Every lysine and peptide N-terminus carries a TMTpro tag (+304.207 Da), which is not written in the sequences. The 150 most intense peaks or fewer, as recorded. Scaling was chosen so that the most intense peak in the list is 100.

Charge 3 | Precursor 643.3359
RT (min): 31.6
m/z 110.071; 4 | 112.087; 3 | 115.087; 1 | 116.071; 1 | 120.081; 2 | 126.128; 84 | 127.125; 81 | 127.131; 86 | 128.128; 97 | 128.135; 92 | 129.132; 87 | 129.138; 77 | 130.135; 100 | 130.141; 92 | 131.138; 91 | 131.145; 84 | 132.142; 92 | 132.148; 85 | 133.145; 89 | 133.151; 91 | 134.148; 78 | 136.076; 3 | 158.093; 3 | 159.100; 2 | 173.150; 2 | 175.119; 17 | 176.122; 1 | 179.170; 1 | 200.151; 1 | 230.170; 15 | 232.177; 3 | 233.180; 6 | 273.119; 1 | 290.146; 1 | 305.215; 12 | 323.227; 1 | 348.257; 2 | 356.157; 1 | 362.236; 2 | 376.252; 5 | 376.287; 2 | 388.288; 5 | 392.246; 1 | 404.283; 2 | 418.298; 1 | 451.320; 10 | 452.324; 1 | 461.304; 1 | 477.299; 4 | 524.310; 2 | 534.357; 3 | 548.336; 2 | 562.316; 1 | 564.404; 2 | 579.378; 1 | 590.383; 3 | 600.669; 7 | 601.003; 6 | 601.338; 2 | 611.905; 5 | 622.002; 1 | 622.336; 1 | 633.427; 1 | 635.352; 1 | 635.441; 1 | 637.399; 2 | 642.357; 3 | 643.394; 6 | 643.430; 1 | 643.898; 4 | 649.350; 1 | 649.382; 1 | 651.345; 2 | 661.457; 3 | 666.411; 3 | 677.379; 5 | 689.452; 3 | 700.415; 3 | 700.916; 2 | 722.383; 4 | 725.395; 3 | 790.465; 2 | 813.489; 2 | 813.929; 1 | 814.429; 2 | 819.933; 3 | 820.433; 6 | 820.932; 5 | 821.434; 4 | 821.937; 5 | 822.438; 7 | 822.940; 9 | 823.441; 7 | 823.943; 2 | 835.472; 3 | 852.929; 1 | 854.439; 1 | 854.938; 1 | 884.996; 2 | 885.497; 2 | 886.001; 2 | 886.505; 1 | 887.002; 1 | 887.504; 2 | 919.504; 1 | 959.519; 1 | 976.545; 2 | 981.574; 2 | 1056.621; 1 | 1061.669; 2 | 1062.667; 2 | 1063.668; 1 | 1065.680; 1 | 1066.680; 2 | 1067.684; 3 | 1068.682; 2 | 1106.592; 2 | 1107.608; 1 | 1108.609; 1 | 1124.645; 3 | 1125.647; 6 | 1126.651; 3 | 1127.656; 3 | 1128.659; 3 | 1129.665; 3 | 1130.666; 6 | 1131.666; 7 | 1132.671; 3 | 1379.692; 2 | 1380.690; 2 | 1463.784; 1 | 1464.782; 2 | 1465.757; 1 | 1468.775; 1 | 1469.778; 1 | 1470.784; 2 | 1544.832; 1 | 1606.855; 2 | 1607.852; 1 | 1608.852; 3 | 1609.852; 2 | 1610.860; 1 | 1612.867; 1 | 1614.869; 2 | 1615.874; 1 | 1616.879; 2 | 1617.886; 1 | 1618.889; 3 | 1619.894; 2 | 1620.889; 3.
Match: VGSEIERM[Oxidation]GLVM[Oxidation]DR, 90%
Formula: C73[13C]7H139N21[15N]2O27S2
Theoretical neutral mass: 1926.9828 Da
Precursor mass error: +1.6 ppm
Share of listed intensity explained: 82%
Bonds covered: 8 of 13
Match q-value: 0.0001
Protein's organism: Homo sapiens
Measured neutral mass: 1926.986 Da
Residues whose order the peaks leave open: R7-M12
Assignments: 112.087 imm(R-NH3) | 126.128 tag reporter | 127.125 tag reporter | 127.131 tag reporter | 128.128 tag reporter | 128.135 tag reporter | 129.132 tag reporter | 129.138 tag reporter | 130.135 tag reporter | 130.141 tag reporter | 131.138 tag reporter | 131.145 tag reporter | 132.142 tag reporter | 132.148 tag reporter | 133.145 tag reporter | 133.151 tag reporter | 134.148 tag reporter | 158.093 y1-NH3 | 175.119 y1 | 176.122 y1 M+1 | 273.119 y2-NH3 | 290.146 y2 | 305.215 tag ion | 376.287 a1 | 404.283 b1 | 461.304 b2 | 548.336 b3 | 622.002 parent-CH4SO^3+ | 622.336 parent-CH4SO^3+ M+1 | 642.357 y6-CH4SO | 649.382 a4 | 677.379 b4 | 790.465 b5 | 819.933 b12^2+ | 919.504 b6

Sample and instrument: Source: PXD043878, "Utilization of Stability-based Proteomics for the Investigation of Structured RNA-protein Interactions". Sample species: Homo sapiens. Sample details: strain: LNCaP; material: nuclear lysate. Digestion protease: trypsin. For these measurements the instrument was Orbitrap Exploris 480 and fragmentation was done by HCD.